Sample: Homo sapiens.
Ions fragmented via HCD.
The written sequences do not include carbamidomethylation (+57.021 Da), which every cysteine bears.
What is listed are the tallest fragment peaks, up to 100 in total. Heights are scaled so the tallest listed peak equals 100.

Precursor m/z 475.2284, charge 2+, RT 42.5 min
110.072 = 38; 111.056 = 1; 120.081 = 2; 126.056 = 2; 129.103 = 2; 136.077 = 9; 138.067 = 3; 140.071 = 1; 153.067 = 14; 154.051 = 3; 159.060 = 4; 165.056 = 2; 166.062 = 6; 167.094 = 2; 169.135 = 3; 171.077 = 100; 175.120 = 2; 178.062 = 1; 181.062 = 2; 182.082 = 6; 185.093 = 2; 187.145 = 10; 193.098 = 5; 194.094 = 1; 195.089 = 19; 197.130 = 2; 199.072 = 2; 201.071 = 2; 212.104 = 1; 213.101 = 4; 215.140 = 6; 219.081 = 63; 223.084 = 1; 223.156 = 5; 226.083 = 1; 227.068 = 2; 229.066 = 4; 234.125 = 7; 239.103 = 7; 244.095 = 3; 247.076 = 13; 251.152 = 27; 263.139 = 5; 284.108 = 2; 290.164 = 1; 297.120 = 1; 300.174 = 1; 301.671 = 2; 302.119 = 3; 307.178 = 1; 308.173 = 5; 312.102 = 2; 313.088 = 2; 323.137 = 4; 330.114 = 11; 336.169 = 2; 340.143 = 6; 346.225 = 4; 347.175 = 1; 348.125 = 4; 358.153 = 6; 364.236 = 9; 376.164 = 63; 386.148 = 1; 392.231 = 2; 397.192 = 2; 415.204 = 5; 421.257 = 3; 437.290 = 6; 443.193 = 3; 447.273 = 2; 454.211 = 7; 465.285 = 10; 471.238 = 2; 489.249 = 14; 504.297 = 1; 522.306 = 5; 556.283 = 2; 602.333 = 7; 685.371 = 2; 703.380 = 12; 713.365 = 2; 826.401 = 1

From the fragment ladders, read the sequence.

In neutral form, the 2+ precursor at m/z 475.2284 has a mass of 948.442 Da.

y ions, from the C-terminus, starting at water plus a proton (19.018):
y1 182.082: +163.064 = Y
y2 239.103: +57.021 = G
y3 376.164: +137.061 = H
y4 489.249: +113.085 = L/I
y5 602.333: +113.084 = L/I
y6 703.380: +101.047 = T
End of the y ladder to MH+: 246.07 = a mass that would fit D + M

Here is the b series, read from the N-terminus and starting from a proton (1.007):
b2 247.076: +246.069 = a mass that would fit D + M
b3 348.125: +101.049 = T

These singly charged ions give only part of the sequence: [gap 246.069]TLLHGY. Each L may be isoleucine.

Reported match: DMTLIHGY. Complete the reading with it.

246.069 = DM (calculated 246.067)
Its calculated mass is 948.438 Da, and the precursor gives 948.442.

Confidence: 0.99
Marked peaks:
  110.07 immonium H
  136.08 immonium Y
  167.09 internal HG-CO
  182.08 y1
  187.15 internal TL-CO
  195.09 internal HG
  197.13 internal TL-H2O
  215.14 internal TL
  219.08 a2
  223.16 internal IH-CO
  229.07 b2-H2O
  239.10 y2
  247.08 b2
  251.15 internal IH
  301.67 y5²⁺
  308.17 internal IHG
  330.11 b3-H2O
  347.18 b6-H2O²⁺
  348.13 b3
  358.15 y3-H2O
  364.24 internal LIH
  376.16 y3
  421.26 internal LIHG
  465.29 internal TLIH
  471.24 y4-H2O
  489.25 y4
  556.28 b5-H2O
  602.33 y5
  685.37 y6-H2O
  703.38 y6